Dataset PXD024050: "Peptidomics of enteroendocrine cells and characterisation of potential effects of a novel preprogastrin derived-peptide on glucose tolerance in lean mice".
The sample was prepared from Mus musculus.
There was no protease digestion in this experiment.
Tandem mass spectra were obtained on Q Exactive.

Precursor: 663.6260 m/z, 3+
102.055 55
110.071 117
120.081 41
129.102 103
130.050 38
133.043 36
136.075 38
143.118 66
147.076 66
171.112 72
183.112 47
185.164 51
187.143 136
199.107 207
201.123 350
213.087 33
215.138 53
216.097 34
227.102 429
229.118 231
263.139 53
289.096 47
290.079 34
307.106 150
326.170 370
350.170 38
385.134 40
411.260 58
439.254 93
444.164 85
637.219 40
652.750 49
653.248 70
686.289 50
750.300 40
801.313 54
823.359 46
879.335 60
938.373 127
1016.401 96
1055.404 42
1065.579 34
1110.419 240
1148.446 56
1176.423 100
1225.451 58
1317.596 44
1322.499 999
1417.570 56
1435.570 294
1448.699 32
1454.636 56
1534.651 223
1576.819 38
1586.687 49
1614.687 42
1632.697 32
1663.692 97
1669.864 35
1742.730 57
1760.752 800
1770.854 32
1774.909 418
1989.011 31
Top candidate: VEPEVLPDGDHDLEHC(+57.02)Q (very strong)
Matched intensity: 73% | Species: Mus musculus
Peak assignments:
102.055 55 immonium E
110.071 117 immonium H
120.081 41 unassigned
129.102 103 unassigned
130.050 38 y1-NH3
133.043 36 immonium C(cam)
136.075 38 unassigned
143.118 66 unassigned
147.076 66 y1
171.112 72 unassigned
183.112 47 unassigned
185.164 51 unassigned
187.143 136 unassigned
199.107 207 internal-EP-CO
201.123 350 a2
213.087 33 internal-PD
215.138 53 unassigned
216.097 34 unassigned
227.102 429 internal-EP
229.118 231 b2
263.139 53 unassigned
289.096 47 y2-H2O
290.079 34 y2-NH3
307.106 150 y2
326.170 370 b3
350.170 38 unassigned
385.134 40 internal-PDGD
411.260 58 unassigned
439.254 93 internal-PEVL
444.164 85 y3
637.219 40 internal-PDGDHD
652.750 49 y11-H2O 2+
653.248 70 y11-NH3 2+
686.289 50 y5
750.300 40 unassigned
801.313 54 y6
823.359 46 unassigned
879.335 60 unassigned
938.373 127 y7
1016.401 96 unassigned
1055.404 42 unassigned
1065.579 34 unassigned
1110.419 240 y9
1148.446 56 unassigned
1176.423 100 unassigned
1225.451 58 y10
1317.596 44 unassigned
1322.499 999 y11
1417.570 56 y12-H2O
1435.570 294 y12
1448.699 32 unassigned
1454.636 56 unassigned
1534.651 223 y13
1576.819 38 unassigned
1586.687 49 unassigned
1614.687 42 unassigned
1632.697 32 unassigned
1663.692 97 y14
1669.864 35 unassigned
1742.730 57 y15-H2O
1760.752 800 y15
1770.854 32 unassigned
1774.909 418 unassigned
1989.011 31 unassigned